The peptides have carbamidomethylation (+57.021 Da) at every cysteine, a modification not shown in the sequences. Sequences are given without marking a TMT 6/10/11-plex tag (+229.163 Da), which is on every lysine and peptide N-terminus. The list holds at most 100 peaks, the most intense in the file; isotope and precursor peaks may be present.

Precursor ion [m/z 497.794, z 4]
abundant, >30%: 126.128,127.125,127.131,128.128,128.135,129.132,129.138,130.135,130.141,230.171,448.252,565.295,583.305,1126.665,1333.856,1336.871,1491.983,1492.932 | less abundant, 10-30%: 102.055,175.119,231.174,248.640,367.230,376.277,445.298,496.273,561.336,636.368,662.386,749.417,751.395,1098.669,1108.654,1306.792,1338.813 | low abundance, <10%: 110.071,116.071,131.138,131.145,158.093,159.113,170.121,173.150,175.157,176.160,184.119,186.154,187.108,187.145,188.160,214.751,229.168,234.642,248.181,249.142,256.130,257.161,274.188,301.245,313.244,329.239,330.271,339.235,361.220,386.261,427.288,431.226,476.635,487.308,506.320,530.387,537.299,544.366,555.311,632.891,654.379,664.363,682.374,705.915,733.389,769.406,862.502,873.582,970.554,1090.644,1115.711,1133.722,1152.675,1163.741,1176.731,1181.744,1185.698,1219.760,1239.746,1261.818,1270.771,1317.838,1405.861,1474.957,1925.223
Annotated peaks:
intact tag 230.171
reporter 129.132
reporter 127.131
reporter 128.128
b3 583.305
reporter 127.125
reporter 130.135
reporter 129.138
reporter 126.128
reporter 130.141
b6 1126.665
b3-H2O 565.295
reporter 128.135
y4 448.252
b1 367.230
b6-H2O 1108.654
y10 1306.792
y1 175.119
y7 749.417
y6 662.386
a6 1098.669
intact tag 13C 231.174
y5 561.336
imm E 102.055
b2(2+) 248.640
b5-H2O 751.395
imm H 110.071
a4 654.379
y9 1219.760
a1 339.235
a3 555.311
y3 361.220
b1(2+) 184.119
y2-NH3 257.161
y1-NH3 158.093
reporter 131.145
b4-H2O 664.363
y8 862.502
reporter 131.138
b4 682.374
y4-NH3 431.226
b5 769.406
y11 1405.861
b2(2+) 13C 249.142
internal VSK 544.366
y2 274.188
b7 1239.746
Sequences that fit:
* HESVSKISTISSVR (confidence 99%)
Modified residues: only the fixed ones | Chemical formula: C80[13C]8H152N22[15N]2O27 | Calculated monoisotopic mass: 1987.1468 Da | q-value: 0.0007 | Source protein: Desmoplakin (DSP, P15924) | Measured neutral mass: 1987.147 Da

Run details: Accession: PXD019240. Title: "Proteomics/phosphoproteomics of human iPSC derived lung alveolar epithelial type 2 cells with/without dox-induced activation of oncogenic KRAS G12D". The analysed material came from Homo sapiens. The sample: strain: iPSC line with NKX2-1 GFP and SFTPC tdTomato reporters; material: iPSC-derived alveolar epithelial type 2 cells; genotype: doxycycline-inducible KRAS G12D in AAVS1; extract: whole proteome; tmt mix: doxycycline vs vehicle. Digest: trypsin. Run on Q Exactive HF-X. Where isotope peaks gave a fragment's charge, it was converted to its singly charged m/z.